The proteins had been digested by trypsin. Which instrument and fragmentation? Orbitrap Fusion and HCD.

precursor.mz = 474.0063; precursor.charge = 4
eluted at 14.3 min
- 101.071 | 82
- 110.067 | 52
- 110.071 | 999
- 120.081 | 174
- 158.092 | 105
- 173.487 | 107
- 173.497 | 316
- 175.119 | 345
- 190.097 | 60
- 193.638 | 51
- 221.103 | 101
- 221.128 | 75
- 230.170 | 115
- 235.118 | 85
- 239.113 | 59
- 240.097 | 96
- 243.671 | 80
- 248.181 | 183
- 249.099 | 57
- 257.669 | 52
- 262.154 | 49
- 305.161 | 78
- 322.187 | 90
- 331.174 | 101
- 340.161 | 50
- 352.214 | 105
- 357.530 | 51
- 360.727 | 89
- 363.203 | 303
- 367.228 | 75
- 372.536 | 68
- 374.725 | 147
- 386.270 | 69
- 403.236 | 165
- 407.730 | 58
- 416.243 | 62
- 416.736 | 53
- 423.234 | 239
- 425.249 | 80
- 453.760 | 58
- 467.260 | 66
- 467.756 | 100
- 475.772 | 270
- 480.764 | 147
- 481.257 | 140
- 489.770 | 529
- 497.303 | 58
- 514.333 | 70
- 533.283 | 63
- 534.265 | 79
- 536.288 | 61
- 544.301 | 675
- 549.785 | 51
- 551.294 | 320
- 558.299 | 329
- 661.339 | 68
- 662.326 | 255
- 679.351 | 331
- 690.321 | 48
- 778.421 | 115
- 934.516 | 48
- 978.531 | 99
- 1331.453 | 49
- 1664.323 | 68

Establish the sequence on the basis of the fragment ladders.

The precursor's neutral mass is 1891.996 Da, given m/z 474.0063 and charge 4+.

y ions: C-terminus first, starting mass water plus a proton (19.018):
y1 175.119: +156.101 = R
y2 322.187: +147.068 = F
y3 423.234: +101.047 = T
y4 551.294: +128.060 = Q
y5 679.351: +128.057 = Q
y6 778.421: +99.070 = V
Step from the final y ion to the whole peptide (MH+): 1114.58 = a stretch that the mass alone does not identify

Series: b; read from: N-terminus; start: a proton (1.007):
b1 386.270: +385.263 = R with the terminal +229.16
b2 514.333: +128.063 = Q
b? 978.531: +464.198 = a stretch that the mass alone does not identify

Joining the ladders at b 978.531 and y 778.421: 137.06 = H

Putting the steps together: (+229.16)-RQ{464.198}HVQQTFR. This is not a full sequence.

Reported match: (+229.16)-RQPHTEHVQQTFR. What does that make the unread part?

Gap 464.198 -> PHTE (464.202)
The whole peptide comes to 1891.997 Da, against 1891.996 measured.

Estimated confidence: near certain, 99%
Fragment assignments: imm. Q 101.071 | imm. H 110.071 | imm. F 120.081 | y1-NH3 158.092 | y1 175.119 | b1^2+ 193.638 | int HT-H2O 221.103 | whole tag 230.170 | int PH 235.118 | int HT 239.113 | b2^2+ 257.669 | y2-NH3 305.161 | y2 322.187 | y5-H2O^2+ 331.174 | b7^3+ 372.536 | b4^2+ 374.725 | b1 386.270 | b5-H2O^2+ 416.243 | b5-NH3^2+ 416.736 | y3 423.234 | b5^2+ 425.249 | b6-H2O^2+ 480.764 | b6-NH3^2+ 481.257 | b6^2+ 489.770 | b2-NH3 497.303 | b2 514.333 | y4-H2O 533.283 | y4-NH3 534.265 | b7-NH3^2+ 549.785 | y4 551.294 | b7^2+ 558.299 | y5-H2O 661.339 | y5-NH3 662.326 | y5 679.351 | y6 778.421 | b6 978.531